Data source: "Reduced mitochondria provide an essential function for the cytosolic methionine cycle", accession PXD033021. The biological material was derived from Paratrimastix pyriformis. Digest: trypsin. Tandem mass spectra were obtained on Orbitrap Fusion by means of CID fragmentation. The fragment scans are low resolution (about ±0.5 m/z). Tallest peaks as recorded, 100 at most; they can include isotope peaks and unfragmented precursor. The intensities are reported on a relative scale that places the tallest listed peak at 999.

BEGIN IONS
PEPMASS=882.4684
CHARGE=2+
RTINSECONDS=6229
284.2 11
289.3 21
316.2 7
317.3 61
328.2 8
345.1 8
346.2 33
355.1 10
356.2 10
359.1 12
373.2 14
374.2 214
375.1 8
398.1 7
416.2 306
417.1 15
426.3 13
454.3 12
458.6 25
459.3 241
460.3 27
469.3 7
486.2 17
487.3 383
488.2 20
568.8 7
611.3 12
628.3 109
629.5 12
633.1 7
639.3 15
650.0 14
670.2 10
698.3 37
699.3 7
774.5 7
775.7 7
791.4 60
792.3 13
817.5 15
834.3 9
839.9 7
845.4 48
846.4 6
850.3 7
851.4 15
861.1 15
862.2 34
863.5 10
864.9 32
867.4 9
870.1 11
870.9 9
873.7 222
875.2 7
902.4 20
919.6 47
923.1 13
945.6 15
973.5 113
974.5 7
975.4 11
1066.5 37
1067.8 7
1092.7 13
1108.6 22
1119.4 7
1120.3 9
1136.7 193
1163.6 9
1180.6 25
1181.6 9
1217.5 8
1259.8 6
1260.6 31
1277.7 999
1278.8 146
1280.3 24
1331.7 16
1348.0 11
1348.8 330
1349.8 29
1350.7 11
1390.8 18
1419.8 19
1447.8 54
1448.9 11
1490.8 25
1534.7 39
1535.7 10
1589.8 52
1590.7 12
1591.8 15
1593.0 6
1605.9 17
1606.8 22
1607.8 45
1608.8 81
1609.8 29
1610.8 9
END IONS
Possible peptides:
  [TMT6plex]-SGIPNFQYPDAAVR | 99%
Molecular formula: C77[13C]4H123N20[15N]O23; Intensity explained: 81%; From protein: Acetyl-CoA synthetase (PAPYR_1269, A0ABQ8UX06); Residues the ladder does not order: P9-D10
Peak annotations:
y4 416.2
y6 628.3
y7 791.4
y8 919.6
y9 1066.5
y10 1180.6
y11 1277.7
y13 1447.8
b1 317.3
b2 374.2
b3 487.3
b5 698.3
b6 845.4
b7 973.5
b8 1136.7
b10 1348.8
b12 1490.8
b13 1589.8
y11-NH3 1260.6
a1 289.3
a2 346.2
a3 459.3
a8 1108.6
prec-H2O 2+ 873.7
b2 iso1 375.1
y4 iso1 417.1
b3 iso1 488.2
b5 iso1 699.3
y7 iso1 792.3
b6 iso1 846.4
b7 iso1 974.5
y10 iso1 1181.6
y11 iso1 1278.8
b10 iso1 1349.8
y13 iso1 1448.9
b13 iso1 1590.7